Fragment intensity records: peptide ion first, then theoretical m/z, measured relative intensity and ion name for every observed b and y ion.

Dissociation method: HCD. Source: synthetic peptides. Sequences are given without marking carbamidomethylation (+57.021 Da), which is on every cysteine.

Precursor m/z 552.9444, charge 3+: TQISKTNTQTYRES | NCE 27
106.050 : 40 [y1+], 230.114 : 569 [b2+], 235.092 : 30 [y2+]
328.156 : 10 [y5++], 343.198 : 40 [b3+], 391.194 : 30 [y3+]
392.185 : 10 [y6++], 501.764 : 20 [b9++], 554.257 : 90 [y4+]
614.302 : 60 [y10++], 655.305 : 200 [y5+], 657.818 : 380 [y11++]
714.360 : 999 [y12++], 773.415 : 40 [b7+], 776.392 : 20 [b13++]
778.389 : 40 [y13++], 783.363 : 60 [y6+], 884.411 : 40 [y7+]
998.454 : 30 [y8+], 1099.501 : 40 [y9+]

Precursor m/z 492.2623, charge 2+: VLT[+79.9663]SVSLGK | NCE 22
147.113 : 40 [y1+], 204.134 : 140 [y2+], 213.160 : 649 [b2+]
317.218 : 50 [y3+], 394.174 : 140 [b3+], 404.250 : 200 [y4+]
442.728 : 330 [y8++], 481.206 : 20 [b4+], 503.319 : 100 [y5+]
580.274 : 30 [b5+], 590.351 : 270 [y6+], 667.306 : 20 [b6+]
771.365 : 999 [y7+], 780.390 : 20 [b7+], 837.412 : 10 [b8+]
884.449 : 240 [y8+]

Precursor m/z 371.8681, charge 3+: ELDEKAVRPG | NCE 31
173.092 : 180 [y2+], 314.200 : 250 [y6++], 329.193 : 330 [y3+]
378.722 : 140 [y7++], 428.262 : 509 [y4+], 436.235 : 390 [y8++]
492.777 : 60 [y9++], 499.299 : 999 [y5+], 627.394 : 190 [y6+]
756.436 : 20 [y7+]

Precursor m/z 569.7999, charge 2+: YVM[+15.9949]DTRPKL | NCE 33
132.102 : 20 [y1+], 260.197 : 30 [y2+], 263.139 : 310 [b2+]
357.250 : 80 [y3+], 410.174 : 80 [b3+], 438.734 : 250 [y7++]
488.268 : 290 [y8++], 504.253 : 30 [b8++], 513.351 : 60 [y4+]
525.201 : 20 [b4+], 614.398 : 519 [y5+], 729.425 : 440 [y6+]
782.350 : 90 [b6+], 876.461 : 999 [y7+], 975.529 : 90 [y8+]

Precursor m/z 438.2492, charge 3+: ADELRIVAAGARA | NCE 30
187.071 : 240 [b2+], 223.130 : 30 [y5++], 246.156 : 20 [y2+]
258.648 : 20 [y6++], 293.153 : 120 [b5++], 316.114 : 40 [b3+]
317.193 : 50 [y3+], 349.695 : 30 [b6++], 374.215 : 539 [y4+]
399.229 : 60 [b7++], 442.775 : 100 [y9++], 445.252 : 579 [y5+]
499.317 : 539 [y10++], 516.289 : 869 [y6+], 563.838 : 999 [y11++]
585.299 : 360 [b5+], 612.346 : 30 [b12++], 615.357 : 110 [y7+]
621.352 : 819 [y12++], 698.383 : 350 [b6+], 728.441 : 40 [y8+]
797.452 : 140 [b7+], 868.489 : 100 [b8+]

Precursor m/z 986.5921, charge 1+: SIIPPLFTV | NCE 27
314.207 : 10 [b3+], 411.260 : 10 [b4+], 576.339 : 20 [y5+]
621.397 : 20 [b6+], 673.392 : 999 [y6+], 768.465 : 90 [b7+]
786.476 : 60 [y7+], 869.513 : 30 [b8+]

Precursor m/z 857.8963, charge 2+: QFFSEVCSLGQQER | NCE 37
175.119 : 380 [y1+], 276.134 : 290 [b2+], 304.162 : 100 [y2+]
423.203 : 190 [b3+], 432.220 : 140 [y3+], 510.235 : 20 [b4+]
560.279 : 90 [y4+], 617.300 : 569 [y5+], 639.277 : 20 [b5+]
720.333 : 40 [y12++], 730.384 : 240 [y6+], 817.416 : 480 [y7+]
977.447 : 999 [y8+], 1076.515 : 559 [y9+], 1205.558 : 240 [y10+]
1292.590 : 500 [y11+], 1439.658 : 400 [y12+], 1586.727 : 30 [y13+]